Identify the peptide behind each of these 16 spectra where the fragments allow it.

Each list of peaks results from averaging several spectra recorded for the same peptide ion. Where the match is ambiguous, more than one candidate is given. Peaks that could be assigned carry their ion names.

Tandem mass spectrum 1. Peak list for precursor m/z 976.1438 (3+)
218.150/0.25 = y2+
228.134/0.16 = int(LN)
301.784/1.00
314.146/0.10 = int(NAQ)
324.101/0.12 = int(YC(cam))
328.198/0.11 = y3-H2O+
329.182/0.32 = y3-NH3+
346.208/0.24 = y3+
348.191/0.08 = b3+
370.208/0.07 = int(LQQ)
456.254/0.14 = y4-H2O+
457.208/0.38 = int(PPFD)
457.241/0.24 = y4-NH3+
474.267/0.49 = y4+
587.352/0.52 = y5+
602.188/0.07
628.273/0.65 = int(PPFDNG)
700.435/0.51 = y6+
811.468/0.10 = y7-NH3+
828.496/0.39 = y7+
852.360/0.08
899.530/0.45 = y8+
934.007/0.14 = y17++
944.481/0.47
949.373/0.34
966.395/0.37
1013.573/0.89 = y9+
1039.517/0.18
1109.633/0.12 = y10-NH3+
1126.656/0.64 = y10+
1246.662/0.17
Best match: ALYC(cam)T(ph)EKNPPFDNGLLNAQLLQQAK
Chance of being right: 0.80
Alternatives: ALY(ph)C(cam)TEKNPPFDNGLLNAQLLQQAK, probability 0.10

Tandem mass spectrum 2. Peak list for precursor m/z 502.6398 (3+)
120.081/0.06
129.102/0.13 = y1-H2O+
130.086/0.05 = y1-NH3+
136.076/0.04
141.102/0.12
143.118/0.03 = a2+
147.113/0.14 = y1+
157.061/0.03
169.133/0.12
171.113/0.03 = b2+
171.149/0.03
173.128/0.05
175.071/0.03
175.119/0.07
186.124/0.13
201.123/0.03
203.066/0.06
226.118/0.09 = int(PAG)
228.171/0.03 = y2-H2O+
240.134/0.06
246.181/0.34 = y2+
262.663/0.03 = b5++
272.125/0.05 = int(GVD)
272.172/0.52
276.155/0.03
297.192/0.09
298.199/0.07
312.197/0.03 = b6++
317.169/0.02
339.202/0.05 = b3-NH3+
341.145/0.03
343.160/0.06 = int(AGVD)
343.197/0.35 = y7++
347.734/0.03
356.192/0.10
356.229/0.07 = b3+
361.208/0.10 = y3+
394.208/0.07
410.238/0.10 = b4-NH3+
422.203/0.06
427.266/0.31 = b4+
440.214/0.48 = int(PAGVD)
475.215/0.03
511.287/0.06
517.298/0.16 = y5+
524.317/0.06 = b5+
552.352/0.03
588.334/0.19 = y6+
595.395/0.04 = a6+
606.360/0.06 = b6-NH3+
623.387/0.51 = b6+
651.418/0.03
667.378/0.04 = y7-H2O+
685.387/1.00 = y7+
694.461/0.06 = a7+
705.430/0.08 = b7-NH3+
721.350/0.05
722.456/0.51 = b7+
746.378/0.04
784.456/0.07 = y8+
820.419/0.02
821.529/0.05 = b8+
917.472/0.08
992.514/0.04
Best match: VAK(cam)APVVVPAGVDVK
Chance of being right: 0.80
Alternatives: (cam)-VAKAPVVVPAGVDVK, probability 0.15
From protein: Large ribosomal subunit protein uL6 (rplF, P0AG55)

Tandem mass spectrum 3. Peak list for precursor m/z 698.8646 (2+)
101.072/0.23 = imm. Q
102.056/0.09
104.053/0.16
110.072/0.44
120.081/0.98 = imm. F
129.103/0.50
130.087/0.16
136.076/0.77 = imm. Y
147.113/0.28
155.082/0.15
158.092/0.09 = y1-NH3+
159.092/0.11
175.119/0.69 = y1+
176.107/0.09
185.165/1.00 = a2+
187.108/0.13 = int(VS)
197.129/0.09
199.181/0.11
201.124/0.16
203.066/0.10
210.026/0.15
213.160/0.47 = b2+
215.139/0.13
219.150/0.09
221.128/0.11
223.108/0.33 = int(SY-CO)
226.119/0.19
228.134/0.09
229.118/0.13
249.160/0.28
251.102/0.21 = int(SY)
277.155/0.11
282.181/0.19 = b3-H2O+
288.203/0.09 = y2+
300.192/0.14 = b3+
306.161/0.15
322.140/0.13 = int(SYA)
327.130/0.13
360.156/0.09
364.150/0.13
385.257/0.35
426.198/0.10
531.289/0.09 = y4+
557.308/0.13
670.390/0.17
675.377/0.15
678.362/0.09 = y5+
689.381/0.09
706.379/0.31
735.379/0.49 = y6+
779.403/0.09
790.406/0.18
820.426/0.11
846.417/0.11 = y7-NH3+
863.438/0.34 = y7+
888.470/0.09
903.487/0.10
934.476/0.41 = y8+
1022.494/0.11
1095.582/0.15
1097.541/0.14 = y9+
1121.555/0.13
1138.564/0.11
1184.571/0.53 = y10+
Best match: IVSYAQGFS(fo)QLR
Chance of being right: 0.99
Modified residues: formylation on S9
Theoretical neutral mass: 1395.7147 Da
Backbone bonds with an ion: 9 of 11
From protein: 6-phosphogluconate dehydrogenase, decarboxylating (gnd, P00350)

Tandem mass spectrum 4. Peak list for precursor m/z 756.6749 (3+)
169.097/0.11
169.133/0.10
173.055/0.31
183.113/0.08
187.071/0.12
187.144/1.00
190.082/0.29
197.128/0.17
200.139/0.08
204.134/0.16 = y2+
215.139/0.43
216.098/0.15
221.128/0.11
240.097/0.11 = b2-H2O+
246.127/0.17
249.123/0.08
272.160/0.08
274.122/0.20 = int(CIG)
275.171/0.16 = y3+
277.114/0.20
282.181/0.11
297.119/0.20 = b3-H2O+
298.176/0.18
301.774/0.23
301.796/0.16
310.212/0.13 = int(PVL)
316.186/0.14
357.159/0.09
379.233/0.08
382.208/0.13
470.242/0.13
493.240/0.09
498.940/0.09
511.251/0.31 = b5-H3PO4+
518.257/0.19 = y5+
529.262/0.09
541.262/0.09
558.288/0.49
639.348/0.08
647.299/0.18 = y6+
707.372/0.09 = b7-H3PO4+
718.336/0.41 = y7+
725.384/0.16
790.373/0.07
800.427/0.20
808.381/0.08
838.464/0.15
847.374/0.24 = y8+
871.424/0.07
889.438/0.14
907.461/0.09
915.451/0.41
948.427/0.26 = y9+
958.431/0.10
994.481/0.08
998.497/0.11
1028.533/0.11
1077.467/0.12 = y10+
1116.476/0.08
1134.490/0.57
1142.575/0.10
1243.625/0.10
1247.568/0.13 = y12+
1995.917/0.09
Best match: EQGLT(ph)PVLCIGETEAENEAGK
Chance of being right: 0.99
Modified residues: phosphorylation on T5
Theoretical neutral mass: 2267.0029 Da
Backbone bonds with an ion: 9 of 20
From protein: Triosephosphate isomerase (tpiA, P0A858)

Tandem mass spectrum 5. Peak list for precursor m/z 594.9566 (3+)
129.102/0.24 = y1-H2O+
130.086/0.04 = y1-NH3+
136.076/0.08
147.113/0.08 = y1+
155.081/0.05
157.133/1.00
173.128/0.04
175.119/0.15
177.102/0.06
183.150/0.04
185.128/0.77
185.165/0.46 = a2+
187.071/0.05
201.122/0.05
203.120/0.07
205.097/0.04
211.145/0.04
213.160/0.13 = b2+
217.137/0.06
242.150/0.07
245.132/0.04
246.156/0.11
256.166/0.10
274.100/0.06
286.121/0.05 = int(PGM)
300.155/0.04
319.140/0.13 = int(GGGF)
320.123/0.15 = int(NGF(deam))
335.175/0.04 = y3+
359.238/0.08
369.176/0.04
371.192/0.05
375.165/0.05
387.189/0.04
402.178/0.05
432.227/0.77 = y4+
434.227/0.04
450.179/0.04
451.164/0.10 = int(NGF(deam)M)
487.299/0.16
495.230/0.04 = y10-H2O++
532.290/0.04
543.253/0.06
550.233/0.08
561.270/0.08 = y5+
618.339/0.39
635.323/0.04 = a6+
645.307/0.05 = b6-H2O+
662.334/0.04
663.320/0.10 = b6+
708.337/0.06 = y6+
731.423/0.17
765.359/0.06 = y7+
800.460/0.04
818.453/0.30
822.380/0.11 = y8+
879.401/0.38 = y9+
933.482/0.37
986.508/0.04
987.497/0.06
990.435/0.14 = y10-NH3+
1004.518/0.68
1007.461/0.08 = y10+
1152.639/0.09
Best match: VINGF(deam)MIQGGGFEPGMK
Chance of being right: 0.99
Modified residues: deamidation on F5
Theoretical neutral mass: 1781.8481 Da
Backbone bonds with an ion: 11 of 16
From protein: Peptidyl-prolyl cis-trans isomerase B (ppiB, P23869)

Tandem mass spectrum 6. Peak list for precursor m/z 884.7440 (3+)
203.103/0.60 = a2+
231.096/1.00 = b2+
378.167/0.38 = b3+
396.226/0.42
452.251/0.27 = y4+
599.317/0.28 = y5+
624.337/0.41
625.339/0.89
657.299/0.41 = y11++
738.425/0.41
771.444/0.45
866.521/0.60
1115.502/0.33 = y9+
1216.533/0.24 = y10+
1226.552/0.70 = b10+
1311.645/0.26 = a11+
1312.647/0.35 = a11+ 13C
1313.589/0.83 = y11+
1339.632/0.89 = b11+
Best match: TEFLFMDRDALPTEEEQ(deam)FAAYK
Chance of being right: 0.90
Modified residues: deamidation on Q17
Theoretical neutral mass: 2651.2101 Da
Backbone bonds with an ion: 8 of 21
From protein: Phosphoenolpyruvate-protein phosphotransferase (ptsI, P08839)

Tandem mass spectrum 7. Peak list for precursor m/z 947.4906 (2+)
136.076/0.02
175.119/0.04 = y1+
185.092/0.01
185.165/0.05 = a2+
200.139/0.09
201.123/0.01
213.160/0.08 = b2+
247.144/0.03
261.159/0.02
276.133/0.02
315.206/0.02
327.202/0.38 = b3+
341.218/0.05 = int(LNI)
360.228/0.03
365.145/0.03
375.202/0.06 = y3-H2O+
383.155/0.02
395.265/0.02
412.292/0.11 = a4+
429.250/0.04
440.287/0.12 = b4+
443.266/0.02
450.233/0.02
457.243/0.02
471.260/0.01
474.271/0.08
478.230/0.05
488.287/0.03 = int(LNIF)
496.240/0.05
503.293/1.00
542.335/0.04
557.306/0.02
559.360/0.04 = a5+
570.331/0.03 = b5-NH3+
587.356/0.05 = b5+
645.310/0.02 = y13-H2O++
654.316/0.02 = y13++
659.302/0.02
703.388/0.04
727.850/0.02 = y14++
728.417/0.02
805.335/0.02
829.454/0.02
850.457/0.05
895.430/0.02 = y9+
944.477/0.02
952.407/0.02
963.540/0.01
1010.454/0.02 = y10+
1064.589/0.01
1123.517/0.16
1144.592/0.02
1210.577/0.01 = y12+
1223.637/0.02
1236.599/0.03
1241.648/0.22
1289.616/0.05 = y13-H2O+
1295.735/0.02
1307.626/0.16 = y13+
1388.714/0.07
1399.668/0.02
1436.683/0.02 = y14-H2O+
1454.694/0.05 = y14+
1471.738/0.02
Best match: VLNIFPSIDTGVCAASV(diox)R
Chance of being right: 0.99
Modified residues: dioxidation on V17
Theoretical neutral mass: 1892.9666 Da
Backbone bonds with an ion: 8 of 17
From protein: Thiol peroxidase (tpx, P0A862)

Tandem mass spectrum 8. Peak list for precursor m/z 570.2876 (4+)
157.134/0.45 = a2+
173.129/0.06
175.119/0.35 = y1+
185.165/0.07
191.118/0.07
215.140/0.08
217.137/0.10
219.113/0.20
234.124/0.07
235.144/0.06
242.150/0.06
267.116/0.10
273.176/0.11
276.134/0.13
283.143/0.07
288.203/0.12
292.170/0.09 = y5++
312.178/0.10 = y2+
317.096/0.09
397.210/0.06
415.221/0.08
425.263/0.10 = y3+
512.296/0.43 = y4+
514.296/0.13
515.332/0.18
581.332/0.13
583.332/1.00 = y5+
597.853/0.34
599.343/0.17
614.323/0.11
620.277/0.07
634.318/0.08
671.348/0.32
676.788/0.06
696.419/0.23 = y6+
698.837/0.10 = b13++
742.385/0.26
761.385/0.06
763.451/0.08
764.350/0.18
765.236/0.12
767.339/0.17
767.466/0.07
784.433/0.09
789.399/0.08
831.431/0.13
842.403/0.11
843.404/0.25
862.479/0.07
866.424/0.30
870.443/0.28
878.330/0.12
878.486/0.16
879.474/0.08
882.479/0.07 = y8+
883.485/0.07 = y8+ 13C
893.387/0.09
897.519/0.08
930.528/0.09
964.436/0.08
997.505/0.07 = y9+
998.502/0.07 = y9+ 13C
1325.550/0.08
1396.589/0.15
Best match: ALYPCPLHGISEDDAIASIHR
Chance of being right: 0.90
Modified residues: none
Theoretical neutral mass: 2277.1212 Da
Backbone bonds with an ion: 8 of 20
From protein: 4-aminobutyrate aminotransferase GabT (gabT, P22256)

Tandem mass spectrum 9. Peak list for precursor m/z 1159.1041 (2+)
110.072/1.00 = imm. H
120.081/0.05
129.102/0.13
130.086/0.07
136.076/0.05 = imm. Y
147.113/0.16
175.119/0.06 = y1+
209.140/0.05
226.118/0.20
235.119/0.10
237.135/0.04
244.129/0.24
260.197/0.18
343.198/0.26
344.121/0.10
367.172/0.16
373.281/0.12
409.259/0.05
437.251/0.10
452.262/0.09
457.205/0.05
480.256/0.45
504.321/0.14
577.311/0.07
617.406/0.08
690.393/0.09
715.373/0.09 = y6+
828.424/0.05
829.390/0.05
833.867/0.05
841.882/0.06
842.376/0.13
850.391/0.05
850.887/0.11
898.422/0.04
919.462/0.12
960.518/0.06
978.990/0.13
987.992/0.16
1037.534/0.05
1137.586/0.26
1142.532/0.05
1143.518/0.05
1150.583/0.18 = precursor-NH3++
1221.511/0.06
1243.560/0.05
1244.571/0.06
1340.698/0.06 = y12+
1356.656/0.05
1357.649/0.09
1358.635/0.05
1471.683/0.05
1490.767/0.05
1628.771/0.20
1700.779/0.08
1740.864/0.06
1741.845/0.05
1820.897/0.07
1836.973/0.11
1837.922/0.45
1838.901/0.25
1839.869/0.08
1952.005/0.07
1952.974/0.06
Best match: MLYLYGHVEVNALVPDSQLR
Chance of being right: 0.60
Alternatives: SSRTTMLLSTPDGRQALQQAR, probability 0.15; something unlisted, probability 0.25

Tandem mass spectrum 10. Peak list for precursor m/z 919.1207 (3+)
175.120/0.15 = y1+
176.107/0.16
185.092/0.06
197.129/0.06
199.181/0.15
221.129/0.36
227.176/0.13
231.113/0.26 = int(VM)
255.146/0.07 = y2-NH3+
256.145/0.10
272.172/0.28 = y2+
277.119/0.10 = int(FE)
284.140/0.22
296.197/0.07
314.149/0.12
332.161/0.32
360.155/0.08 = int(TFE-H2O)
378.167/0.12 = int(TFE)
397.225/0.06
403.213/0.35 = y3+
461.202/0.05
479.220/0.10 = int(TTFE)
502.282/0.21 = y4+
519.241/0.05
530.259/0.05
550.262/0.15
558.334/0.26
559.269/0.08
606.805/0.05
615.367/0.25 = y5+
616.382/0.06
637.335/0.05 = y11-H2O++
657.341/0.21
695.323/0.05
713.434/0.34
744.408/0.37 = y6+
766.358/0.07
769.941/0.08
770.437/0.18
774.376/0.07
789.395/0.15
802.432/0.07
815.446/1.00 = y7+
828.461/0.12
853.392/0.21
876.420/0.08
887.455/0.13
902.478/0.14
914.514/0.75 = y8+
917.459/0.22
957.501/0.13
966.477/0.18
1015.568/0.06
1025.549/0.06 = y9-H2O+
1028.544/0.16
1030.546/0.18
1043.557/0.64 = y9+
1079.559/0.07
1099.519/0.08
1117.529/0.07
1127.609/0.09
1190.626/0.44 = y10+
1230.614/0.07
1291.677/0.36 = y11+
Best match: RQC(cam)LVC(cam)NERFTTFEVAELVMPR
Chance of being right: 0.99
Modified residues: carbamidomethylation on C3 and carbamidomethylation on C6
Theoretical neutral mass: 2754.3404 Da
Backbone bonds with an ion: 11 of 21
From protein: Transcriptional repressor NrdR (nrdR, P0A8D0)

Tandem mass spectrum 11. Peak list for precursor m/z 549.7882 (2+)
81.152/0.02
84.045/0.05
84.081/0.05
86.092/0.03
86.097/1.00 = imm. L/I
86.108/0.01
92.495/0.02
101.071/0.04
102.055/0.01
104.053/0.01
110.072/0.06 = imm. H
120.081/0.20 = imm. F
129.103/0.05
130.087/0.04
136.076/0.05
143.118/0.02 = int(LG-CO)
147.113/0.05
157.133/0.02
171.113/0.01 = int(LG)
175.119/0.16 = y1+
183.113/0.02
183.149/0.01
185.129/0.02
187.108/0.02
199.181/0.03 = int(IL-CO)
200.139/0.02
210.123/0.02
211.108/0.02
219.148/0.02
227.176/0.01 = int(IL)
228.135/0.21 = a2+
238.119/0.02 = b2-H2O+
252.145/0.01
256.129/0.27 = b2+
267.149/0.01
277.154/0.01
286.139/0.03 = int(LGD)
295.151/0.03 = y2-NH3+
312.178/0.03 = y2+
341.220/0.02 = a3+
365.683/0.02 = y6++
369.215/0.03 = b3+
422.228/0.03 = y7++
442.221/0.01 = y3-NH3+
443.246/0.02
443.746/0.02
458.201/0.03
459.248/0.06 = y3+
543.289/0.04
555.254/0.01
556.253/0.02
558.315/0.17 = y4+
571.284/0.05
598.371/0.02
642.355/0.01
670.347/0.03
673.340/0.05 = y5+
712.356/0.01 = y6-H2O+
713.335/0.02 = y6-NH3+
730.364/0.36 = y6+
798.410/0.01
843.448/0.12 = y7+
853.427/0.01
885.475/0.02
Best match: (fo)-NILGDVFHR
Chance of being right: 0.99
Modified residues: formylation on the N-terminus
Theoretical neutral mass: 1097.5618 Da
Backbone bonds with an ion: 7 of 8
From protein: Alpha-galactosidase (melA, P06720)

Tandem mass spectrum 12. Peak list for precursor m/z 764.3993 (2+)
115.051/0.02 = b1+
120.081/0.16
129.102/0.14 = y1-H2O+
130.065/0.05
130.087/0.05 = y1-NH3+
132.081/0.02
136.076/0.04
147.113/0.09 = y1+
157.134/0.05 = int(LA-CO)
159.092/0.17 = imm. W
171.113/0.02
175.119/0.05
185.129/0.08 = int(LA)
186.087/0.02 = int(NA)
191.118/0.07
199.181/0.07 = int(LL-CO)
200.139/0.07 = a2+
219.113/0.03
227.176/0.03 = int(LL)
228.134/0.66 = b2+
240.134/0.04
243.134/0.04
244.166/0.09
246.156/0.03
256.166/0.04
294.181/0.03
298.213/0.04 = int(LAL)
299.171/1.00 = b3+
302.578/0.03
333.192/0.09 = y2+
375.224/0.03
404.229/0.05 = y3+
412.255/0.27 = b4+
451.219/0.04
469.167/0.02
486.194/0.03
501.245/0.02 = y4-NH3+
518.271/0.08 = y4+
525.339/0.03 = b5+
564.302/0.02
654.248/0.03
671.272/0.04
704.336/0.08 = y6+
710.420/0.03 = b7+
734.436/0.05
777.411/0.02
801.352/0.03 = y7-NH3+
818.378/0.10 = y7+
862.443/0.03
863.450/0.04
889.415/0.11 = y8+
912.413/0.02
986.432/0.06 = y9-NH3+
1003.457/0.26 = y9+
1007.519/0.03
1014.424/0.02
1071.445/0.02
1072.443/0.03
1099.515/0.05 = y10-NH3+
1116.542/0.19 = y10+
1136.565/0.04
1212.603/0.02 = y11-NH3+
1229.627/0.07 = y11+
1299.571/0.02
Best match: (carb)-ALALLNANGENAWK
Chance of being right: 0.99
Modified residues: carbamylation on the N-terminus
Theoretical neutral mass: 1526.7841 Da
Backbone bonds with an ion: 12 of 13
From protein: Phosphoribosylformylglycinamidine cyclo-ligase (purM, P08178)

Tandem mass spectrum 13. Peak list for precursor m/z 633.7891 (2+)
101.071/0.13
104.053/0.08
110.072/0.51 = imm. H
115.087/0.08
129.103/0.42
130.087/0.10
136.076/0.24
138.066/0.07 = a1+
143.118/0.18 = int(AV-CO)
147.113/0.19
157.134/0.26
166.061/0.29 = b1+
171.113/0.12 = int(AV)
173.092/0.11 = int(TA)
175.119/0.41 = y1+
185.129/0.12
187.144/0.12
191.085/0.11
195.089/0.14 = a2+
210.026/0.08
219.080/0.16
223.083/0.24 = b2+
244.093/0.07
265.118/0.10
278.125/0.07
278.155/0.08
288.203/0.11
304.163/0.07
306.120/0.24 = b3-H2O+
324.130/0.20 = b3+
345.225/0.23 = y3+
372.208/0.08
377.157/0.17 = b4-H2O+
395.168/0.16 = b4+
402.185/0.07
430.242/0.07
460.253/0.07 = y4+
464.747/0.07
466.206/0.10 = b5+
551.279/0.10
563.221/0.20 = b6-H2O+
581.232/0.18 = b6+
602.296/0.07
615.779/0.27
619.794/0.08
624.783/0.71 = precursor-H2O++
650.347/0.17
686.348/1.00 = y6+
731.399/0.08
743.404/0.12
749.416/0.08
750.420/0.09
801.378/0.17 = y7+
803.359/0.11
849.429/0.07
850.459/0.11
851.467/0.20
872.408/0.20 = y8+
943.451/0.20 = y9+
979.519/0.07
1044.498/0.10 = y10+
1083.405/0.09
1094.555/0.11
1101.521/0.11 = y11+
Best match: (fo)-HGTAADPEDAVR
Chance of being right: 0.99
Modified residues: formylation on the N-terminus
Theoretical neutral mass: 1265.5636 Da
Backbone bonds with an ion: 9 of 11
From protein: Periplasmic beta-glucosidase (bglX, P33363)

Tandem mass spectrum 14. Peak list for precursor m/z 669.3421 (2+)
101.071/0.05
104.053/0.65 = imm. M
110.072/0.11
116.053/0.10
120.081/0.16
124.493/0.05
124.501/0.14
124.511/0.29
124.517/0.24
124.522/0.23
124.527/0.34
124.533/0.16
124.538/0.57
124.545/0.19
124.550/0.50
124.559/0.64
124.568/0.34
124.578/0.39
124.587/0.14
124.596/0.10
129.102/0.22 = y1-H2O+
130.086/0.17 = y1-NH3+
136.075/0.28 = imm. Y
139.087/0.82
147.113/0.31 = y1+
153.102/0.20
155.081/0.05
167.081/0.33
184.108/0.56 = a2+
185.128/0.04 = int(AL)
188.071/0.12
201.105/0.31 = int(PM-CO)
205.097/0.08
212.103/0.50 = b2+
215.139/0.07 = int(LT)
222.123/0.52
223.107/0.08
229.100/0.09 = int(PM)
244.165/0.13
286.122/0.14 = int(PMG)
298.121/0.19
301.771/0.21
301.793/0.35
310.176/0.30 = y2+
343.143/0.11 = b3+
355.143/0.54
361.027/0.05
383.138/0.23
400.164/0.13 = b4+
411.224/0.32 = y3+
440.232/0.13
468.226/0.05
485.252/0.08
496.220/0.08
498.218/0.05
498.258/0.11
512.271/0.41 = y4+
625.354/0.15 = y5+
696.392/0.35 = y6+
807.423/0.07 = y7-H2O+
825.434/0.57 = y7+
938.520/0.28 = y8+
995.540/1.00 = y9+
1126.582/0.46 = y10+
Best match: (cam)-GPMGLEALTTYK
Chance of being right: 0.85
Alternatives: GPM(cam)GLEALTTYK, probability 0.15
Modified residues: carbamidomethylation on the N-terminus
Theoretical neutral mass: 1336.6697 Da
Backbone bonds with an ion: 10 of 11
From protein: Gamma-glutamyl phosphate reductase (proA, P07004)

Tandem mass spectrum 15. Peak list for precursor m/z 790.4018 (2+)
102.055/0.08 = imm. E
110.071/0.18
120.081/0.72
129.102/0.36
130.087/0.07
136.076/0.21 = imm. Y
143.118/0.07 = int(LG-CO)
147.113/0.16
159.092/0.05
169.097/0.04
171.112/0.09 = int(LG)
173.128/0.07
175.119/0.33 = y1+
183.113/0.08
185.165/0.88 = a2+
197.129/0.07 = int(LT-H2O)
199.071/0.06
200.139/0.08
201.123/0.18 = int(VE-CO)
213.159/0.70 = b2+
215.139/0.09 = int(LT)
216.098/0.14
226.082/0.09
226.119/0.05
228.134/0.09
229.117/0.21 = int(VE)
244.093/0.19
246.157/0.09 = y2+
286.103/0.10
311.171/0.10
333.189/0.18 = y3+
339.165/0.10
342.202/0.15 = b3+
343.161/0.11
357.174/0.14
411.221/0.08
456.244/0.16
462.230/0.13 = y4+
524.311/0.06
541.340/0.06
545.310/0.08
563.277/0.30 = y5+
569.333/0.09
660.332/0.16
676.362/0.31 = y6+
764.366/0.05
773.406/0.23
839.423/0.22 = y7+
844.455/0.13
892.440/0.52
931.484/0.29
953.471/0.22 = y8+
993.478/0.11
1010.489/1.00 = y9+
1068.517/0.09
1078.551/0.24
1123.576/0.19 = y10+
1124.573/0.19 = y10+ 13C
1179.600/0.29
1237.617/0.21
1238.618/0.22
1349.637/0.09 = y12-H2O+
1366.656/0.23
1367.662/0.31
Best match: LVEN(deam)LGNYLTESAR
Chance of being right: 0.99
Modified residues: deamidation on N4
Theoretical neutral mass: 1578.7890 Da
Backbone bonds with an ion: 12 of 13

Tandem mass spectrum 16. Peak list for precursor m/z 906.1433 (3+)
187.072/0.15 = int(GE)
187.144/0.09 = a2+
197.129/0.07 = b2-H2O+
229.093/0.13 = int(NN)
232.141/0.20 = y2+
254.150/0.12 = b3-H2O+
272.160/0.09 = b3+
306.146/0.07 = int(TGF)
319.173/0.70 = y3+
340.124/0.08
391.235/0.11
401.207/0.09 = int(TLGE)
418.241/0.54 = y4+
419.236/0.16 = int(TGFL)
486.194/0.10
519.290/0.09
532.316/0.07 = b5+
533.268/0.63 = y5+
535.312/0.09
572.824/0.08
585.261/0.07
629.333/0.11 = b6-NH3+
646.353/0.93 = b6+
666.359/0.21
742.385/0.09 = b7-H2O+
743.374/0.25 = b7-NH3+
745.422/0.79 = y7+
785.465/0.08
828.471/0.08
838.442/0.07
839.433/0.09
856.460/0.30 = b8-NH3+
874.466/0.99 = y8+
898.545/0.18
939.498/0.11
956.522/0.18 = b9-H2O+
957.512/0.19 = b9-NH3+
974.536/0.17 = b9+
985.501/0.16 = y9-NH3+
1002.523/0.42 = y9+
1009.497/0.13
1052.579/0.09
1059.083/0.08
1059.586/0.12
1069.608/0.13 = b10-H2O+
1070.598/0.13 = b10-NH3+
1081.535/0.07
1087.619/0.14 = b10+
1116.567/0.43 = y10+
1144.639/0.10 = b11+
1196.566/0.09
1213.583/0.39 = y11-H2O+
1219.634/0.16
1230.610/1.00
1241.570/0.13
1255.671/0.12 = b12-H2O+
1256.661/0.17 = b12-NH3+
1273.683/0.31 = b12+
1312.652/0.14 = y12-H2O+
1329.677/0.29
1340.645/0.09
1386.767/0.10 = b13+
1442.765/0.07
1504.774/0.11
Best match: LTGFLNNITLGELVN(deam)NQEVLDVSGR
Chance of being right: 0.80
Alternatives: LTGFLN(deam)NITLGELVNNQEVLDVSGR, probability 0.10; LTGFLNN(deam)ITLGELVNNQEVLDVSGR, probability 0.05
From protein: HTH-type transcriptional regulator IscR (iscR, P0AGK8)

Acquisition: Material from Escherichia coli was analysed. The data were collected using HCD fragmentation.